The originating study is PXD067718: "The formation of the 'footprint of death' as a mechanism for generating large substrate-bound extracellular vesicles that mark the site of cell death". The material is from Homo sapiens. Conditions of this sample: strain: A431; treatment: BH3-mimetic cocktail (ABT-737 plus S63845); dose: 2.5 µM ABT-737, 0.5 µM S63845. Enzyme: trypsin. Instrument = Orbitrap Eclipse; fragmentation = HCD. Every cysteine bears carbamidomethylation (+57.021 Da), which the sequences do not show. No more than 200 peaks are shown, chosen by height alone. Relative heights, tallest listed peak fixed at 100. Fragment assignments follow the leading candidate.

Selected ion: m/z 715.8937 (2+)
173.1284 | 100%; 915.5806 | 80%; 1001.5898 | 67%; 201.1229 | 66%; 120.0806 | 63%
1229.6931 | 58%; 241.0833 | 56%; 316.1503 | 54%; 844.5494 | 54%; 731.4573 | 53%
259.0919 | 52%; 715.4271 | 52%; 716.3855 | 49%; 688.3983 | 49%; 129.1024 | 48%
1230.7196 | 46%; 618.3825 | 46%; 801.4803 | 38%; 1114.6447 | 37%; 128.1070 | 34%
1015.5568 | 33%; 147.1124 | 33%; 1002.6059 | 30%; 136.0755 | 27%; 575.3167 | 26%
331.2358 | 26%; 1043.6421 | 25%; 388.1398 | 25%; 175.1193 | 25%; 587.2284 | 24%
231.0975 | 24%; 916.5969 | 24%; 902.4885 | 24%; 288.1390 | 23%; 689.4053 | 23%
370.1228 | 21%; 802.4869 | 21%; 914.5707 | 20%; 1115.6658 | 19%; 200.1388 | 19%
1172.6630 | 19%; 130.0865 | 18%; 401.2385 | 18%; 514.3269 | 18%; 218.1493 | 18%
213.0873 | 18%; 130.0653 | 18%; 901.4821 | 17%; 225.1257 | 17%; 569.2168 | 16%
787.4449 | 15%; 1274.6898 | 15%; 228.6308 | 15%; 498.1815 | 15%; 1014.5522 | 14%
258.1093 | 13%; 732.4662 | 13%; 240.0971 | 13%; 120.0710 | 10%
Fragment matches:
147.11  y1 +K
218.15  y2 +A
331.24  y3 +L
618.38  y6 +SSI
731.46  y7 +L
844.55  y8 +L
915.58  y9 +A
1043.64  y10 +Q
259.09  b2 +(+42.01)-TD
587.23  b5 +EQA
129.10  y1-H2O
130.09  y1-NH3
200.14  y2-H2O
201.12  y2-NH3
514.33  y5-NH3
241.08  b2-H2O
370.12  b3-H2O
498.18  b4-H2O
569.22  b5-H2O
231.10  a2
401.24  int. LLSS
732.47  y7 isotope
Best match: (+42.01)-TDEQALLSSILAK
Conf.: 0.65
Other candidates: other - 0.35
Measured neutral mass: 1429.773 Da